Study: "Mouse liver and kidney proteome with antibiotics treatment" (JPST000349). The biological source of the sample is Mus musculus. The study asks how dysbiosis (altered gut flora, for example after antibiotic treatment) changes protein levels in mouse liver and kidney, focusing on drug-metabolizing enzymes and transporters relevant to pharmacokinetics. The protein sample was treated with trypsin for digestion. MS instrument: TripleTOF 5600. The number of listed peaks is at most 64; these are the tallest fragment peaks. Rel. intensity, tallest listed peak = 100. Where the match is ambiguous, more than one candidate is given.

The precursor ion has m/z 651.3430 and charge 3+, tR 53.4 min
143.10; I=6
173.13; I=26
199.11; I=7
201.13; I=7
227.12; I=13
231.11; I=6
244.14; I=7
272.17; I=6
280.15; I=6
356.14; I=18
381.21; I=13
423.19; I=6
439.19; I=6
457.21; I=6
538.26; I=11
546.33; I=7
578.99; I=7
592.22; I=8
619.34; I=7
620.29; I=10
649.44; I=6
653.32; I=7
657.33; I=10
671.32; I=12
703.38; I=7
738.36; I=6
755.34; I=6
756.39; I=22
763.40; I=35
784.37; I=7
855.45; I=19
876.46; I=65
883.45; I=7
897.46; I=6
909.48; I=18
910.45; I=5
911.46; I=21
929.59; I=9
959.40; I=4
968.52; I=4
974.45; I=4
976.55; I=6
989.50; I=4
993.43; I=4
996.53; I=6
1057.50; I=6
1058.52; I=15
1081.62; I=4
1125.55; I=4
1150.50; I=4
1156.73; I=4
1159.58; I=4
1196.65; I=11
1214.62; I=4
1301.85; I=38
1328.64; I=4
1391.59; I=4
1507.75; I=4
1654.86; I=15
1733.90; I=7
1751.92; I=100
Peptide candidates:
- SLPEETVDLIVHHTSFK (near certain, 99%)
Modified residues: none | Chemical formula: C88H138N22O28 | Monoisotopic mass: 1951.0051 Da | Error: +1.1 ppm | Intensity explained: 51% | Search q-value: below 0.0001 | Precursor neutral mass: 1951.007 Da
Peaks accounted for: a2 173.13, b2 201.13, internal PEE 356.14, y3 381.21, b5-18 538.26, b7-18 738.36, b7 756.39, y13(2+) 763.40, y7 855.45, y15(2+) 876.46, y8 968.52, y9 1081.62, b11 1196.65, y14 1654.86, y15-18 1733.90, y15 1751.92